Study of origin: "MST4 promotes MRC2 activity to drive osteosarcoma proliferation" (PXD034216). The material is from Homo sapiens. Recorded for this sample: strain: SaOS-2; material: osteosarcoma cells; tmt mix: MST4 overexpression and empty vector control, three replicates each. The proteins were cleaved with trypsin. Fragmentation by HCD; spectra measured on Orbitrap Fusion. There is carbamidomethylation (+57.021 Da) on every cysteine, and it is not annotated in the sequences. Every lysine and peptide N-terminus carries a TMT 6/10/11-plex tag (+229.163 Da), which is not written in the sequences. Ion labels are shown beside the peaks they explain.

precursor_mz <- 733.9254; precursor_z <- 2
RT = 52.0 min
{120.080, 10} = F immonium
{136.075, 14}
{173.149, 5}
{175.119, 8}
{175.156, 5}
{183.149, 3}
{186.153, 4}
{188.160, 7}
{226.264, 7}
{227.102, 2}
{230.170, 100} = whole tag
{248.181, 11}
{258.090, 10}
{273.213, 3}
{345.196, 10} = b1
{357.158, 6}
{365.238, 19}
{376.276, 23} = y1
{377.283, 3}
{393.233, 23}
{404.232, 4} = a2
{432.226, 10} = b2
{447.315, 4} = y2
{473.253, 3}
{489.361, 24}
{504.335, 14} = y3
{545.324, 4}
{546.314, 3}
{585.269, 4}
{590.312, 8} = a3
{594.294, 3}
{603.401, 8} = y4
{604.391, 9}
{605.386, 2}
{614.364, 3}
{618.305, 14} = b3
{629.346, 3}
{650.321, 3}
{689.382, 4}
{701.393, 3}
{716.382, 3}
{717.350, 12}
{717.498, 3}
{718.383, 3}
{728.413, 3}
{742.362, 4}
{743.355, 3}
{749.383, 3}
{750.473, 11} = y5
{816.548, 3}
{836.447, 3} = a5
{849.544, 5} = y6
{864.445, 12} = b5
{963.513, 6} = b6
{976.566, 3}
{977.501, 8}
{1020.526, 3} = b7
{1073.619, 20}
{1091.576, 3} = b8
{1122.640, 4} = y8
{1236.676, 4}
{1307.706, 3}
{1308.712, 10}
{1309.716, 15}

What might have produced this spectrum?
1. DSWVFVGAK | secure, 99%